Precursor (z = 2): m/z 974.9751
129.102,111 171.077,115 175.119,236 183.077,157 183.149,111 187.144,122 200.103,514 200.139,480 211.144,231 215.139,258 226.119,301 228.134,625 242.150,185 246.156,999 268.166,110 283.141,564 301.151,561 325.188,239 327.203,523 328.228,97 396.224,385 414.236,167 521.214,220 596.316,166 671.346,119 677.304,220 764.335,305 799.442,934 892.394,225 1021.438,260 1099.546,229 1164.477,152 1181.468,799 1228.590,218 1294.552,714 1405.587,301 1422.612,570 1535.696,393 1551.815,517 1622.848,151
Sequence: AQTLLQLC[+57.0215]EQSGVC[+57.0215]DAR, probability 90%
Formula: C78H133N25O29S2 | Error: +11.0 ppm | Intensity explained: 60% | Bonds covered: 13 of 16 | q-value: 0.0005 | Precursor neutral mass: 1947.936 Da | Specificity: one end was not made by the enzyme | Residues whose order the peaks leave open: A1-Q2, G12-V13, C14-D15
Annotated peaks: 175.119 [y1]; 246.156 [y2]; 521.214 [y4]; 677.304 [y6]; 764.335 [y7]; 892.394 [y8]; 1021.438 [y9]; 1181.468 [y10]; 1294.552 [y11]; 1422.612 [y12]; 1535.696 [y13]; 200.103 [b2]; 301.151 [b3]; 414.236 [b4]; 1405.587 [y12-NH3]; 183.077 [b2-NH3]; 283.141 [b3-H2O]; 396.224 [b4-H2O]; 187.144 [internal TL-CO]; 215.139 [internal TL]; 242.150 [internal LQ]

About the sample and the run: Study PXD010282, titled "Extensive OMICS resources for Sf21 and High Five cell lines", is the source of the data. The study covers Spodoptera frugiperda and Trichoplusia ni. The sample: strain: Sf21; material: cells; extract: tryptic peptides, high pH reversed-phase prefractionated; method: MaxQuant Andromeda peak list, HCD FTMS. Protease used: trypsin. Where isotope peaks gave a fragment's charge, it was converted to its singly charged m/z.